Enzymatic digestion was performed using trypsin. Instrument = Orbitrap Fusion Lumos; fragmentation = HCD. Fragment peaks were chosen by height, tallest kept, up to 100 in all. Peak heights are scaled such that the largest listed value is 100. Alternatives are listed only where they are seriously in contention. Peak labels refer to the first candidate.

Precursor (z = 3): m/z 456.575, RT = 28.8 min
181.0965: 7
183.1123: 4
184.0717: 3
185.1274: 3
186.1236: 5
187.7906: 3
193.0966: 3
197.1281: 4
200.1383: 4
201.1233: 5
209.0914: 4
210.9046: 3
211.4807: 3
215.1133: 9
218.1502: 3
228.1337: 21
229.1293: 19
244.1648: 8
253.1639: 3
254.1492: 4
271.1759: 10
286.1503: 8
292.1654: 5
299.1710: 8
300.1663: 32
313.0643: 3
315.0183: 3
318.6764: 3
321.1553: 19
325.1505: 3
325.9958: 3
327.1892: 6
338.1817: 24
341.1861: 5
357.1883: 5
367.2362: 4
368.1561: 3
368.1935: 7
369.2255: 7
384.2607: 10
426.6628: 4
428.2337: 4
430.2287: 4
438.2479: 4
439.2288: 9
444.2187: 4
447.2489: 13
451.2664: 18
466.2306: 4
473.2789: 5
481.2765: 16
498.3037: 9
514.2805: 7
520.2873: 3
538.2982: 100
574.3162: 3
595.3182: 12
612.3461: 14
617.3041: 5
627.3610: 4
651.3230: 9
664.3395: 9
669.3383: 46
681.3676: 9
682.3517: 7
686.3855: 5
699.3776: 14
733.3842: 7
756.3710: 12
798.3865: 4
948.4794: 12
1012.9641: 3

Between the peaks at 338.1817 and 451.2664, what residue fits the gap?
The residue mass of leucine or isoleucine (L/I) is 113.0841, which matches the gap of 113.0847.

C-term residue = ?
R = arginine.

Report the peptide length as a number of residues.
12 residues.

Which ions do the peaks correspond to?
538.2982 (y4); 669.3383 (y5); 338.1817 (y2); 228.1337 (LN internal); 321.1553 (y2-NH3); 451.2664 (y3); 481.2765 (b5-NH3); 699.3776 (b7); 612.3461 (b6); 756.3710 (y6); 595.3182 (b6-NH3); 384.2607 (b4); 271.1759 (b3); 498.3037 (b5); 681.3676 (b7-H2O); 651.3230 (y5-H2O); 299.1710 (ALN internal); 682.3517 (b7-NH3); 201.1233 (SL internal); 341.1861 (b7-H2O++); 183.1123 (b2-NH3); 254.1492 (b3-NH3); 367.2362 (b4-NH3); 200.1383 (b2); 253.1639 (b3-H2O); 520.2873 (y4-H2O); 185.1274 (AL internal)

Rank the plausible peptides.
KAALNNSMSLYR
Conf.: firm

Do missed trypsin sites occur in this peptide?
1; cleavage was missed after K1.